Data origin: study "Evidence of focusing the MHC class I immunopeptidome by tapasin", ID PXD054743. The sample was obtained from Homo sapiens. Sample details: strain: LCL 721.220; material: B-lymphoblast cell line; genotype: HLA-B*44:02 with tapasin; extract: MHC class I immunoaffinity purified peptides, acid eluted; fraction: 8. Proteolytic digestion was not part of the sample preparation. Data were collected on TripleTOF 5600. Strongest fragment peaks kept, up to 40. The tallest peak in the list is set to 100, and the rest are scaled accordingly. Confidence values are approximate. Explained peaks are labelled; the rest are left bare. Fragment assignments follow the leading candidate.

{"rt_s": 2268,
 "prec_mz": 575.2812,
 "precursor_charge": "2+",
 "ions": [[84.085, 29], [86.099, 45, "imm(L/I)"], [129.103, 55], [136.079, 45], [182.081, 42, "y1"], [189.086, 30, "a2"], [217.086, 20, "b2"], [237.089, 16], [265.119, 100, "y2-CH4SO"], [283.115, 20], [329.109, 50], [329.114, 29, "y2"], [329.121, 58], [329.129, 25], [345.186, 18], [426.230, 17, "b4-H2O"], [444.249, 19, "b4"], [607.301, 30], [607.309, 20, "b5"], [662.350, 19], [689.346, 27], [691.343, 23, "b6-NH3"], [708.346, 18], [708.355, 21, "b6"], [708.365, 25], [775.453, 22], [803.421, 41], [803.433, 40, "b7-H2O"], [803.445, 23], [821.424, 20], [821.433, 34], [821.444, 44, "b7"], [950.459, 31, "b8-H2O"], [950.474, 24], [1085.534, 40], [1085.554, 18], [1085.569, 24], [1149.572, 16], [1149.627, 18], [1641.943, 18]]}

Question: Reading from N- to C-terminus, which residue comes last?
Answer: Tyrosine [Y].

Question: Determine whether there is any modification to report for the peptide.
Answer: Yes, modified as follows: oxidation on M8.

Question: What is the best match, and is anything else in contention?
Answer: {"SEKVYTIM[Oxidation]Y": "99%"}

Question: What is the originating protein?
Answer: Tyrosine-protein kinase BTK (BTK, Q06187), residues 623 to 631.

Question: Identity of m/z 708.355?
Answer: Ion b6 is the peak at m/z 708.355: the first 6 residues (SEKVYT), charge 1+.

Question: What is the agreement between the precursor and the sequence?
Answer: With a calculated m/z of 575.2785, the error comes to +4.8 ppm.

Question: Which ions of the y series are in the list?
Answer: y1 and y2.